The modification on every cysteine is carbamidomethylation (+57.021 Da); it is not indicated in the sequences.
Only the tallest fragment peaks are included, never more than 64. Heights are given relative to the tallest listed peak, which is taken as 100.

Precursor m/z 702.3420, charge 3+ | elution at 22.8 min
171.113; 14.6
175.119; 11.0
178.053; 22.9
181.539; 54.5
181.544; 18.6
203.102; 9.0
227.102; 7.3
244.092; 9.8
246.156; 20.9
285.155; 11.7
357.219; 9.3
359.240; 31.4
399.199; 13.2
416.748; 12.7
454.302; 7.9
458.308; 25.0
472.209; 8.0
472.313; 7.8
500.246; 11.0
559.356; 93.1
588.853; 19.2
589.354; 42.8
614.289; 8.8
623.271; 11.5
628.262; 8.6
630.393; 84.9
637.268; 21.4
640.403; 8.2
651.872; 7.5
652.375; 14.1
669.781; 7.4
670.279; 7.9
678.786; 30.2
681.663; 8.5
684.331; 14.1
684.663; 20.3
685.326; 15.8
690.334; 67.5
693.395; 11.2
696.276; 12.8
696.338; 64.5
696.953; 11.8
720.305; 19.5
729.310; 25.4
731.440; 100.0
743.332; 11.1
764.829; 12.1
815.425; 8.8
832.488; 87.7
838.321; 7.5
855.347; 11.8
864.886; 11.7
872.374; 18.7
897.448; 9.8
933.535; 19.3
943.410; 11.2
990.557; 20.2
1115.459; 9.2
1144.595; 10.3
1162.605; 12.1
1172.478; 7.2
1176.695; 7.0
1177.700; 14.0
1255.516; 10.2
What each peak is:
mz,ion
175.119,y_1 +R
246.156,y_2 +A
359.240,y_3 +L
458.308,y_4 +V
559.356,y_5 +T
630.393,y_6 +A
731.440,y_7 +T
832.488,y_8 +T
416.748,y_8++
933.535,y_9 +T
990.557,y_10 +G
1162.605,y_12 +GD
171.113,b_2 +VA
285.155,b_3 +N
399.199,b_4 +N
500.246,b_5 +T
614.289,b_6 +N
743.332,b_7 +E
872.374,b_8 +E
943.410,b_9 +A
1115.459,b_11 +GD
1172.478,b_12 +G
357.219,y_7-H2O++
1144.595,y_12-H2O
855.347,b_8-NH3
1255.516,b_13-H2O
696.338,precursor-H2O+++
203.102,internal TT
244.092,internal NE
Proposed peptide: VANNTNEEAGDGTTTATVLAR
Reliability: secure
Modifications: none
Explained intensity: 57%
Backbone bonds with an ion: 18 of 20
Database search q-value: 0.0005
From protein: 60 kDa heat shock protein, mitochondrial (HSPD1, P10809)
Location: 101-121
Taxon: Homo sapiens
Measured neutral mass: 2104.004 Da
Order not fixed by the main ion series: V1-A2, G10-D11

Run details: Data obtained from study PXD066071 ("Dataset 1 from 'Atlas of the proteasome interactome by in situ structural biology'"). The biological source of the sample is Homo sapiens. Recorded for this sample: treatment: in situ SDA crosslinking with UV; fraction: SEC fraction 8. The protease here was trypsin. The instrument was Orbitrap Eclipse.